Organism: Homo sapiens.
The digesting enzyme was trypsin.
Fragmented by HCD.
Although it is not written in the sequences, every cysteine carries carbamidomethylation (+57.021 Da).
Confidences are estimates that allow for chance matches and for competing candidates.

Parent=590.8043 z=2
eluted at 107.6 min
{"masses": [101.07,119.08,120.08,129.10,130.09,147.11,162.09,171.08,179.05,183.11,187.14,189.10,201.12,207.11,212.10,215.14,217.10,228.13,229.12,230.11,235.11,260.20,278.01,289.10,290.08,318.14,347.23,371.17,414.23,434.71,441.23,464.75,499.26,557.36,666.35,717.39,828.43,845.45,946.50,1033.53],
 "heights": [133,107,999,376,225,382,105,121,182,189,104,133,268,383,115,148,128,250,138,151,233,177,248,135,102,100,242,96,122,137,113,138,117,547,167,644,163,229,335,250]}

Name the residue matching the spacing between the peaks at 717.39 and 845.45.
Between the peaks lies a gap of 128.06, matching glutamine (Q), for which the residue mass is 128.06.

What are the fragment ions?
imm(F) 120.08 | y6 717.39 | y5 557.36 | a2 207.11 | y1 147.11 | y1-H2O 129.10 | y8 946.50 | internal LS 201.12 | y9 1033.53 | y3 347.23 | b2 235.11 | y7 845.45 | y1-NH3 130.09 | internal LS-H2O 183.11 | y2 260.20 | y7-NH3 828.43 | internal TQ 230.11 | y8-H2O++ 464.75 | internal QC 289.10 | imm(Q) 101.07 | b2-H2O 217.10 | y7-H2O++ 414.23 | internal TQ-H2O 212.10 | b3-H2O 318.14 | internal CPL 371.17

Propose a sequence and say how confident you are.
FSTQCPLSIK, very high, 99%

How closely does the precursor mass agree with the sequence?
The calculated m/z is 590.8052, so the error is -1.5 ppm.

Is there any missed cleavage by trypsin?
No missed sites.

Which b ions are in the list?
b2.

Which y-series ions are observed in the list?
y1, y2, y3, y5, y6, y7, y8 and y9.